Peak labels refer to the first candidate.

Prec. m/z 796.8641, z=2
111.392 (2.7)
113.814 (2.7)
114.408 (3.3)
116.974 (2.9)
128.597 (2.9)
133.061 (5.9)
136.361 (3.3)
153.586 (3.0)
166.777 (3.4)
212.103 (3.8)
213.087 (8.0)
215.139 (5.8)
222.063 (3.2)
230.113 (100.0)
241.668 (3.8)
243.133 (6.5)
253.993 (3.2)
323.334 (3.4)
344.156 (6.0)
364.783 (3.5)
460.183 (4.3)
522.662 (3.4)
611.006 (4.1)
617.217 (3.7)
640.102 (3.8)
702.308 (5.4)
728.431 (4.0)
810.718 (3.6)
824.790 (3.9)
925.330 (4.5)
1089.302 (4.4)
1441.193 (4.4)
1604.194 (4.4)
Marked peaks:
  133.061 y1
  212.103 y2-H2O
  213.087 y2-NH3
  215.139 a2
  230.113 y2
  243.133 b2
  344.156 y3
  702.308 b7-H2O
Candidate: IESEGGFIETWNPN [fairly high]
Modified residues: none; Theoretical neutral mass: 1591.7155 Da; Mass error: -1.1 ppm; Intensity explained: 61%; Cleavages seen: 4 of 13; Specificity: one end was not made by the enzyme; Order taken from the database: I1-E2, S3-W11

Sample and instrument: Sample origin: Glycine max. Experimental condition: material: seed (soy ingredient); extract: Tris-HCl urea DTT PVPP buffer, tryptic digest. Cleavage enzyme: trypsin. How were the spectra acquired? On Q Exactive, using HCD.